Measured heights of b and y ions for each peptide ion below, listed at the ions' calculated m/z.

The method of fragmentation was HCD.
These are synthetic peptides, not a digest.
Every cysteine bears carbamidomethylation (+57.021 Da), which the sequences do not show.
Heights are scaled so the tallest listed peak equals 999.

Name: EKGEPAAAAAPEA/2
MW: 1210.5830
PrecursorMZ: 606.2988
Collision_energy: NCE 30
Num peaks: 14
219.098 30 y2
315.166 10 b3
316.150 999 y3
377.690 50 b8++
387.187 100 y4
413.209 100 b9++
444.209 60 b4
448.727 30 b10++
612.299 20 b6
683.336 50 b7
754.373 70 b8
768.389 50 y9
825.410 120 b9
896.447 480 b10

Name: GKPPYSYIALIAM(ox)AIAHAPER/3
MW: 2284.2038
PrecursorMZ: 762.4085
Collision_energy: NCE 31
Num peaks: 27
175.119 290 y1
186.124 322 b2
283.176 129 b3
305.159 97 y5++
340.677 97 y6++
397.219 97 y7++
401.214 354 y3
432.738 129 y8++
472.251 354 y4
541.774 161 y10++
545.800 161 b10++
598.316 129 y11++
609.310 676 y5
680.347 999 y6
793.432 387 y7
864.469 419 y8
871.967 161 y16++
906.472 290 b8
953.498 97 y17++
977.509 161 b9
1002.025 387 y18++
1011.504 193 y9
1050.551 516 y19++
1082.541 258 y10
1090.593 193 b10
1308.709 97 y12
1492.830 97 y14

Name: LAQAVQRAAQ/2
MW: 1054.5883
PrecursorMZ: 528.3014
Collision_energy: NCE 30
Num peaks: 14
147.076 999 y1
185.128 230 b2
218.114 100 y2
313.187 220 b3
384.224 160 b4
436.241 120 y8++
445.252 110 y4
471.759 70 y9++
573.310 360 y5
672.379 430 y6
743.416 659 y7
871.474 200 y8
909.526 140 b9
942.512 90 y9

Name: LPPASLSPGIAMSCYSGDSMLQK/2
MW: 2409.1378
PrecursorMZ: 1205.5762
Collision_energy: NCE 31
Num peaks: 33
147.113 60 y1
211.144 470 b2
275.171 130 y2
308.197 90 b3
379.234 170 b4
388.255 150 y3
466.266 460 b5
519.296 90 y4
579.350 290 b6
606.328 290 y5
666.382 490 b7
721.355 70 y6
778.376 170 y7
820.456 170 b9
865.408 240 y8
872.889 80 y16++
933.540 170 b10
1004.578 80 b11
1028.472 140 y9
1100.508 70 y21++
1135.618 70 b12
1149.034 999 y22++
1188.502 100 y10
1222.650 60 b13
1275.534 220 y11
1406.575 160 y12
1477.612 300 y13
1545.744 40 b15
1590.696 40 y14
1647.718 100 y15
1744.770 789 y16
1831.802 210 y17
1944.886 50 y18

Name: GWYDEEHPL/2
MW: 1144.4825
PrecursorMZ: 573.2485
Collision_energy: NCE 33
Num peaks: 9
132.102 30 y1
229.155 380 y2
244.108 999 b2
366.214 210 y3
451.698 20 y7++
495.256 90 y4
624.299 190 y5
739.326 529 y6
902.389 839 y7

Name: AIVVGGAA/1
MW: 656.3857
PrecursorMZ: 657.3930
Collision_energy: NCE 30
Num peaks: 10
185.128 190 b2
218.114 40 y3
275.135 80 y4
284.197 999 b3
374.203 629 y5
383.265 420 b4
440.287 250 b5
473.272 230 y6
497.308 210 b6
568.345 529 b7

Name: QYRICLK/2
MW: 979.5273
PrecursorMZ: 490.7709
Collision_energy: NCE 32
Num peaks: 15
147.113 999 y1
260.197 307 y2
281.161 19 b4++
292.129 38 b2
361.176 230 b5++
417.718 250 b6++
420.228 269 y3
426.742 154 y6++
448.230 192 b3
533.312 211 y4
561.314 307 b4
689.413 230 y5
721.345 692 b5
834.429 519 b6
852.476 384 y6

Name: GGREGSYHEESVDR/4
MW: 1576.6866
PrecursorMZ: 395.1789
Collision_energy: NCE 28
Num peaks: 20
115.050 30 b2
175.119 480 y1
271.151 50 b3
290.146 999 y2
389.214 280 y3
400.194 100 b4
422.688 260 b8++
436.199 200 y7++
457.215 30 b5
476.246 210 y4
487.210 330 b9++
507.562 220 y13+++
517.731 40 y8++
551.731 350 b10++
589.757 40 y10++
595.247 190 b11++
605.289 110 y5
707.311 130 b7
734.332 230 y6
844.370 40 b8

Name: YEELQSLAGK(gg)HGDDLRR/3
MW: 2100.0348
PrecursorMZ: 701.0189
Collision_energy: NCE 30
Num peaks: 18
175.119 120 y1
293.113 490 b2
422.156 290 b3
434.723 40 y7++
444.304 90 y3
535.240 70 b4
555.792 50 y8++
559.331 90 y4
584.302 170 y9++
619.821 240 y10++
676.363 150 y11++
719.879 819 y12++
783.908 669 y13++
840.450 529 y14++
904.972 999 y15++
934.452 130 b8
969.493 300 y16++
991.473 40 b9

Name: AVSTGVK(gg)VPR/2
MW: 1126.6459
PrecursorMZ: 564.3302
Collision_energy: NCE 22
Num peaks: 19
171.113 240 b2
175.119 20 y1
258.145 90 b3
272.172 250 y2
359.193 30 b4
371.240 130 y3
385.238 60 y6++
416.214 60 b5
435.761 180 y7++
479.277 999 y8++
515.282 90 b6
528.812 70 y9++
613.378 360 y4
712.446 130 y5
757.420 70 b7
769.468 300 y6
856.489 140 b8
870.516 160 y7
957.548 509 y8

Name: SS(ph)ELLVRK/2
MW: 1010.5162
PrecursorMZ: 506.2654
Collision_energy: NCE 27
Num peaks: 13
147.113 160 y1
255.038 60 b2
303.214 270 y2
314.729 110 y5++
379.250 140 y6++
384.080 40 b3
402.282 599 y3
462.749 30 y7++
497.164 30 b4
515.366 999 y4
628.450 679 y5
757.493 120 y6
865.418 20 b7

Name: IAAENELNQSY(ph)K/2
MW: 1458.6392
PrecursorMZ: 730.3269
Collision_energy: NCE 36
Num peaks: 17
147.113 130 y1
185.128 999 b2
256.166 280 b3
385.208 50 b4
390.142 400 y2
477.174 659 y3
499.251 30 b5
538.226 10 y8++
605.233 150 y4
628.294 50 b6
719.276 669 y5
832.360 559 y6
961.403 150 y7
1075.446 360 y8
1204.488 100 y9
1275.525 250 y10
1346.562 120 y11